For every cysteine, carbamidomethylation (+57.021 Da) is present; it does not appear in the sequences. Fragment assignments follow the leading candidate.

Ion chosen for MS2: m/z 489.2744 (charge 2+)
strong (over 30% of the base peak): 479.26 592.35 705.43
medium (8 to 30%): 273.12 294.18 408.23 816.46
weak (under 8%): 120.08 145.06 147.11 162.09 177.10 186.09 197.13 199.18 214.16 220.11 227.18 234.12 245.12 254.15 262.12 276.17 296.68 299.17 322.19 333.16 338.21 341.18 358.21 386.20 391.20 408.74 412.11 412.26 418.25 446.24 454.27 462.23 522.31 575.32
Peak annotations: 120.08 (imm F), 145.06 (b(2)), 147.11 (y(1)), 186.09 (internal-GQ), 199.18 (internal-IL-CO), 227.18 (internal-IL), 234.12 (internal-NF-CO), 245.12 (a(3)), 262.12 (internal-NF), 273.12 (b(3)), 276.17 (y(2)-H2O), 294.18 (y(2)), 296.68 (y(5)++), 299.17 (internal-GQI), 333.16 (internal-ANF), 358.21 (a(4)), 386.20 (b(4)), 391.20 (y(3)-NH3), 408.23 (y(3)), 412.26 (internal-GQIL), 446.24 (internal-LANF), 462.23 (y(4)-NH3), 479.26 (y(4)), 575.32 (y(5)-NH3), 592.35 (y(5)), 705.43 (y(6)), 816.46 (y(7)-NH3)
Match: SGQILANFK
Probability: 0.99
Modified residues: none
Monoisotopic mass: 976.5342 Da
Bond coverage: 7 of 8
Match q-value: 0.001
Source protein: Trifunctional enzyme subunit beta, mitochondrial (HADHB, P55084)
Protein's organism: Homo sapiens
Measured neutral mass: 976.534 Da
Specificity: one end was not made by the enzyme
Order not shown by the fragments: S1-G2

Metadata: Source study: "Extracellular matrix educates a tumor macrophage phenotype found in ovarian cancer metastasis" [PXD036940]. The specimen is from Homo sapiens. Sample conditions: clinical group: ovarian cancer metastasis; extract: ECM enrichment, urea solubilization, trypsin digest. Proteins were digested with trypsin. The mass spectrometer used for acquisition was Q Exactive.